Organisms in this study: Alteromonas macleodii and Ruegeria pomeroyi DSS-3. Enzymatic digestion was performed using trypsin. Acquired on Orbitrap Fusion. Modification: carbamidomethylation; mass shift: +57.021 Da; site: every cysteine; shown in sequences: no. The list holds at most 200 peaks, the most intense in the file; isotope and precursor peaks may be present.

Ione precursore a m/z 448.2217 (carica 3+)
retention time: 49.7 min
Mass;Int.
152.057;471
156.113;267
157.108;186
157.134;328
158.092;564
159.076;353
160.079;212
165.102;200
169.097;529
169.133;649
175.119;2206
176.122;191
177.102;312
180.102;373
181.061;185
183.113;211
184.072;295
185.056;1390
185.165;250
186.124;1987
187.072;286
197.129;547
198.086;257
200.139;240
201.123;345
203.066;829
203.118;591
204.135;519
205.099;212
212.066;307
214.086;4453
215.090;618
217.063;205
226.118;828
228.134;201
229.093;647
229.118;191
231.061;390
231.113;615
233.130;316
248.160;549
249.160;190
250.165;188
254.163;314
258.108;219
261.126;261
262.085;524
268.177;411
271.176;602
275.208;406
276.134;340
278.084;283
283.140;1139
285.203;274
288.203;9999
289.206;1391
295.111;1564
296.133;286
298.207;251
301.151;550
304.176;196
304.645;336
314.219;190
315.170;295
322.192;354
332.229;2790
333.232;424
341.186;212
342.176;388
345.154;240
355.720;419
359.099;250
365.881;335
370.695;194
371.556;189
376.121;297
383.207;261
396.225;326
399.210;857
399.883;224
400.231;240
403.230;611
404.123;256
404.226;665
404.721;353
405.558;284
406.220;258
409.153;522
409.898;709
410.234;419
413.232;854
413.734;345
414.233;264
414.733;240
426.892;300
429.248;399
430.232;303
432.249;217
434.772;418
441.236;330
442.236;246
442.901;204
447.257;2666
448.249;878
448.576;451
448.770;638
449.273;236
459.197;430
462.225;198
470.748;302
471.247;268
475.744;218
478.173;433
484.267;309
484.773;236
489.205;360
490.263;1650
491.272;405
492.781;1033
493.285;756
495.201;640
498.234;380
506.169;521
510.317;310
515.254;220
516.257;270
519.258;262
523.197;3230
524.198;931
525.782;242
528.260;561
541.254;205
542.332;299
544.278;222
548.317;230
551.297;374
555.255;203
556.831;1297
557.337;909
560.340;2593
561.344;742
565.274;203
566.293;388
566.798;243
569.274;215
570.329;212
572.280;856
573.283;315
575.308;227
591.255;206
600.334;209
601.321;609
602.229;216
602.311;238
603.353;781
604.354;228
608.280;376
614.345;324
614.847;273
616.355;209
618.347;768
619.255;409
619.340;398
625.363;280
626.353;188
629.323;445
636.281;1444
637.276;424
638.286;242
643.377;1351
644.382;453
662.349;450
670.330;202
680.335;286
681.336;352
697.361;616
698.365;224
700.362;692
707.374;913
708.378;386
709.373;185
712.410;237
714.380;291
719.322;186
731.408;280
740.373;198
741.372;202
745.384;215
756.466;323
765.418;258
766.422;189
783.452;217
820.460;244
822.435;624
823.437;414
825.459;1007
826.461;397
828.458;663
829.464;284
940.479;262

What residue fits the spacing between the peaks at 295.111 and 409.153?
The residue matching the gap of 114.042 is asparagine (N), residue mass 114.043.

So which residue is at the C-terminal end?
K, that is, lysine.

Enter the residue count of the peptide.
A total of 11 residues.

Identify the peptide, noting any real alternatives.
{"FM(ox)NNLM(ox)IDGKK": "99%"}

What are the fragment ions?
231.113: b2-CH4SO
275.208: y2
295.111: b2
314.219: y3-H2O
332.229: y3
333.232: y3 M+1
345.154: b3-CH4SO
409.153: b3
426.892: p-CH4SO+++
429.248: y4-H2O
430.232: y4-NH3
459.197: b4-CH4SO
495.201: a4
506.169: b4-NH3
523.197: b4
524.198: b4 M+1
542.332: y5-H2O
560.340: y5
561.344: y5 M+1
572.280: b5-CH4SO
573.283: b5-CH4SO M+1
619.255: b5-NH3
636.281: b5
643.377: y6-CH4SO
644.382: y6-CH4SO M+1
707.374: y6
708.378: y6 M+1
719.322: b6-CH4SO
756.466: y7-CH4SO
820.460: y7
Likely interfering peptide: AGFQEITK (2+, m/z 447.24): y2 248.160, b3 276.134, y5 618.347, y6 765.418, y7 822.435